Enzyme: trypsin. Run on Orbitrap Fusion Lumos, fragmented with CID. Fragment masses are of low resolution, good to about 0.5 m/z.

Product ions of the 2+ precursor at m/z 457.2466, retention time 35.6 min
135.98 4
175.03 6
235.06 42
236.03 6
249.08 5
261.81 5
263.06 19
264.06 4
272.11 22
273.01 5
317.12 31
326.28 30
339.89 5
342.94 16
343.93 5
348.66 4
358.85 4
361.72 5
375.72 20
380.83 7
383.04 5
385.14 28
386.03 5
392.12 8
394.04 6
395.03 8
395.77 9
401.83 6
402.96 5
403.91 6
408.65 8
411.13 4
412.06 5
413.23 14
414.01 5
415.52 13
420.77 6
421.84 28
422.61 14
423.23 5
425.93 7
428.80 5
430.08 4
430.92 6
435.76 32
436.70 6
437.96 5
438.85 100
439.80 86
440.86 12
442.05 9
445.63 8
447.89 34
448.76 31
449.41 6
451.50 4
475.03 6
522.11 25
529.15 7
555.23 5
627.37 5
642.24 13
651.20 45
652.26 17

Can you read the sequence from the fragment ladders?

Precursor record: m/z 457.2466 | charge 2+ | neutral mass 912.479 Da.

In the y series, reading runs from the C-terminus and begins at water plus a proton (19.018):
y1 175.03: +156.01 = R
y2 272.11: +97.08 = P
y3 385.14: +113.03 = L/I
y4 522.11: +136.97 = H
y5 651.20: +129.09 = E
From the final y ion to the whole peptide (MH+): 262.29 = a mass that would fit D + F, or D + M(+15.99), or M + M, or V + Y

b series, N-terminal residue first, counted from a proton (1.007):
b2 263.06: +262.05 = a mass that would fit D + F, or D + M(+15.99), or M + M, or V + Y
b3 392.12: +129.06 = E
b4 529.15: +137.03 = H
b5 642.24: +113.09 = L/I
What is left from the last b ion to MH+ less water: 253.24 = a mass that would fit P + R

Combined: [262.05 Da]EHLPR. These steps give only the mass of each gap. I and L are not distinguished.

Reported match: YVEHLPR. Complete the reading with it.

- YV: calculated 262.132, observed 262.05
Peptide mass: 912.482 Da (calculated).

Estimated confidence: 99%
Labelled peaks: 175.03: y1; 235.06: a2; 263.06: b2; 272.11: y2; 326.28: y5^2+; 375.72: y6^2+; 385.14: y3; 386.03: y3 isotope; 392.12: b3; 447.89: precursor-H2O^2+; 522.11: y4; 529.15: b4; 642.24: b5; 651.20: y5; 652.26: y5 isotope